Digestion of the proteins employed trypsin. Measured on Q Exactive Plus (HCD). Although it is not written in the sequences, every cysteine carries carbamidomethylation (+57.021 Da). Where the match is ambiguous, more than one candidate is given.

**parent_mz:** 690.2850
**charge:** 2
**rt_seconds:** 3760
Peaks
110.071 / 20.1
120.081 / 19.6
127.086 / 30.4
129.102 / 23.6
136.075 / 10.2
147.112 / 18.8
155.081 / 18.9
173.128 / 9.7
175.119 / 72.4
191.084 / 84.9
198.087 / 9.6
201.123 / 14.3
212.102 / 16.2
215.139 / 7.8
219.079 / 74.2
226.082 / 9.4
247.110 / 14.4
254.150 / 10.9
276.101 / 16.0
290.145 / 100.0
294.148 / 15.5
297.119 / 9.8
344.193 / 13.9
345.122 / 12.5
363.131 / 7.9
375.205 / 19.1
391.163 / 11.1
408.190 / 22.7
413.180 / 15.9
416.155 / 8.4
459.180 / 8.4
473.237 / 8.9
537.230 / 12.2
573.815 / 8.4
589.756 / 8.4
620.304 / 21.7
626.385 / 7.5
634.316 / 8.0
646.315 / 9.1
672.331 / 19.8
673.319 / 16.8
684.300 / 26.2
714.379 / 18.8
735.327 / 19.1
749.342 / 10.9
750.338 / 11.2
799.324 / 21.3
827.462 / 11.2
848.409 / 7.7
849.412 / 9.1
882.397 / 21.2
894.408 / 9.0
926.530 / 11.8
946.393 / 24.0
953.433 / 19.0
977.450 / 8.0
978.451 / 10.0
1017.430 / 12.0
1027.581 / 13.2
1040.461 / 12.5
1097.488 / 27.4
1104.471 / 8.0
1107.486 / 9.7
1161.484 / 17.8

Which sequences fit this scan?
M[+15.9949]AGSAFDFENM[+15.9949]K
Confidence: high

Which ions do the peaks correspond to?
[(191.084, "a2"), (219.079, "b2"), (1097.488, "y10-CH4SO"), (684.300, "y5"), (946.393, "y7"), (129.102, "y1-H2O"), (408.190, "y3"), (620.304, "y5-CH4SO"), (799.324, "y6"), (882.397, "y7-CH4SO"), (120.081, "imm. F"), (735.327, "y6-CH4SO"), (953.433, "y8-CH4SO"), (155.081, "b2-CH4SO"), (147.112, "y1"), (1161.484, "y10"), (212.102, "b3-CH4SO"), (276.101, "b3"), (294.148, "y2"), (344.193, "y3-CH4SO"), (345.122, "b4-H2O"), (1040.461, "y9-CH4SO"), (537.230, "y4"), (1017.430, "y8"), (391.163, "y3-NH3"), (473.237, "y4-CH4SO"), (416.155, "b5-H2O"), (1104.471, "y9"), (363.131, "b4")]

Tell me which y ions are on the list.
y1, y2, y3, y4, y5, y6, y7, y8, y9 and y10.

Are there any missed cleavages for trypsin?
None.

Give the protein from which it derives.
Rab GDP dissociation inhibitor alpha (Gdi1, P50396), residues 424 to 435.